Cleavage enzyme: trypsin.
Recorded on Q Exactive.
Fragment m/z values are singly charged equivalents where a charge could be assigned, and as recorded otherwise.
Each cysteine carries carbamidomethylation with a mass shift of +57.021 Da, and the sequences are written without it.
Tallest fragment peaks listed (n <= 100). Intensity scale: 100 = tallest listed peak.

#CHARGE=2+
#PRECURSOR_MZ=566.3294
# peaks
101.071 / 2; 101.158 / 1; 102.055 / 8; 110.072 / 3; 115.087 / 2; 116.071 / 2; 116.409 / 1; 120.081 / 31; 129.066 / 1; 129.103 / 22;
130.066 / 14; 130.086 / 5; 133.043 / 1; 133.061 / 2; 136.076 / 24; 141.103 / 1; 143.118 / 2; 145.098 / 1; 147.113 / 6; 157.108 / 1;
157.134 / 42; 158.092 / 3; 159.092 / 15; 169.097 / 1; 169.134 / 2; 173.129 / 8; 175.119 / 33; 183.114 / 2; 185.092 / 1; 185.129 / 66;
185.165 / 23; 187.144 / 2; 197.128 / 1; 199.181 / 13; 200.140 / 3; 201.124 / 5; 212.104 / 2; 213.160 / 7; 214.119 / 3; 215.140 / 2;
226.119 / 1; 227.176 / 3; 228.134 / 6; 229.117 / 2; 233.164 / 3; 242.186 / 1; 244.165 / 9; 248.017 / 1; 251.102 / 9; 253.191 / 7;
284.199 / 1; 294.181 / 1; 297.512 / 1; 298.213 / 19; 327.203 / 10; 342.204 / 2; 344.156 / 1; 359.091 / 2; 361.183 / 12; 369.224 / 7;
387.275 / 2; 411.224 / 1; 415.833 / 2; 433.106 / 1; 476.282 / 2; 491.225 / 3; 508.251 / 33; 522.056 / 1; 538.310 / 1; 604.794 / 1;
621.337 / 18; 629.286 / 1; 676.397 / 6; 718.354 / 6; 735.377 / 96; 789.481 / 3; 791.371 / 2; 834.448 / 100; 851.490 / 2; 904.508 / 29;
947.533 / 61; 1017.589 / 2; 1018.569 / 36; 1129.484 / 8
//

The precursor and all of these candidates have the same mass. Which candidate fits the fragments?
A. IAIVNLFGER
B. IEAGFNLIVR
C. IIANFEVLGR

A (IAIVNLFGER). Matched b and y fragment ions: 10 for A, 3 for B and 5 for C.

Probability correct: 99%
Peaks accounted for: Imm-E 102.055, Imm-F 120.081, y1-H2O 157.108, a2 157.134, y1-NH3 158.092, y1 175.119, b2 185.129, IV-CO internal 185.165, NL-CO internal 200.140, IV internal 213.160, VN internal 214.119, NL internal 228.134, AIV internal 284.199, b3 298.213, IVN internal 327.203, y3-NH3 344.156, y3 361.183, y4-NH3 491.225, y4 508.251, y5 621.337, y6-NH3 718.354, y6 735.377, y7 834.448, y8 947.533, y9 1018.569